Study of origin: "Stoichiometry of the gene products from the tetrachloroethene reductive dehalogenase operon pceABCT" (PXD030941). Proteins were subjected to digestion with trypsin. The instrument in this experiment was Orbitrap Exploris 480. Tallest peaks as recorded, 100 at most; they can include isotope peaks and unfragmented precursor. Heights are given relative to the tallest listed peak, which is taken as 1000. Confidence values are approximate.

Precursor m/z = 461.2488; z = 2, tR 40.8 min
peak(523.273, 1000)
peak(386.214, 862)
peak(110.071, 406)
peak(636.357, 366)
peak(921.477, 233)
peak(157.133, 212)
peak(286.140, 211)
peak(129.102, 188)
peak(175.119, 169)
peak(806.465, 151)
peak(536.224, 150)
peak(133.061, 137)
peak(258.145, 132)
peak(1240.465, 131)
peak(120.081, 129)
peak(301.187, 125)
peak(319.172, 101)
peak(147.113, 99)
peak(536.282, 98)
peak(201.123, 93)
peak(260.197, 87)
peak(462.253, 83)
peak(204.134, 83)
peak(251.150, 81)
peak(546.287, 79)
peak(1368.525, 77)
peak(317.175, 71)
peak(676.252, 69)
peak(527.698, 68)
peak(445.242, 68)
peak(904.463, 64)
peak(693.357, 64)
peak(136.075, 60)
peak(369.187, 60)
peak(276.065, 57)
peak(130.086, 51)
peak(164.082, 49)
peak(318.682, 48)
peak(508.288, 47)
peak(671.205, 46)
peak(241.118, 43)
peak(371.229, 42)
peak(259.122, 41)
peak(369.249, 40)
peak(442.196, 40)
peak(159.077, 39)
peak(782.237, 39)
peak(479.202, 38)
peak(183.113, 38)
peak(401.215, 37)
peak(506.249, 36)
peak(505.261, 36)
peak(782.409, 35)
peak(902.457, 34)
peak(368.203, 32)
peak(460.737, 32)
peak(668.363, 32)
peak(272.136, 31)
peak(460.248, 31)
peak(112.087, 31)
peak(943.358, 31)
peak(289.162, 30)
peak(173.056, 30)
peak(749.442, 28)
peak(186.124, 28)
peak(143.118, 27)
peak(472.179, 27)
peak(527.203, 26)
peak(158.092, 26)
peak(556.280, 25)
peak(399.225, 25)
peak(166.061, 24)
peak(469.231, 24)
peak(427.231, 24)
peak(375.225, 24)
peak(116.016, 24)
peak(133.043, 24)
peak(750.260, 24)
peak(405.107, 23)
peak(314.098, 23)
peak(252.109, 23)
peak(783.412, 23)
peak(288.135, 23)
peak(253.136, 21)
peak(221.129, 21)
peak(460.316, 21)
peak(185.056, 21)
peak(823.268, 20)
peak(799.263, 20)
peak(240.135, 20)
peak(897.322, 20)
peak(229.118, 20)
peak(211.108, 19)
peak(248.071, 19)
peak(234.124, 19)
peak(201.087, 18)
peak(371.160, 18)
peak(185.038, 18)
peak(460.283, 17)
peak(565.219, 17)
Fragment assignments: imm(H) = 110.071 | imm(R-NH3) = 112.087 | y1-NH3 = 158.092 | b2 = 173.056 | y1 = 175.119 | int. IH = 251.150 | a3 = 258.145 | y2-NH3 = 272.136 | b3 = 286.140 | y2 = 289.162 | b6²⁺ = 317.175 | y5²⁺ = 318.682 | y3-H2O = 368.203 | y3-NH3 = 369.187 | a4 = 371.229 | y6²⁺ = 375.225 | y3 = 386.214 | b4 = 399.225 | y4-H2O = 505.261 | y4-NH3 = 506.249 | a5 = 508.288 | y4 = 523.273 | b5 = 536.282 | y5 = 636.357 | y6 = 749.442 | y7 = 806.465
Candidates:
* N[+0.9840]GLIHPNR (99%)
PTMs: deamidation on N1; Error: +0.3 ppm; Matched intensity: 51%; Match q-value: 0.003; Precursor neutral mass: 920.483 Da; Residues whose order the peaks leave open: none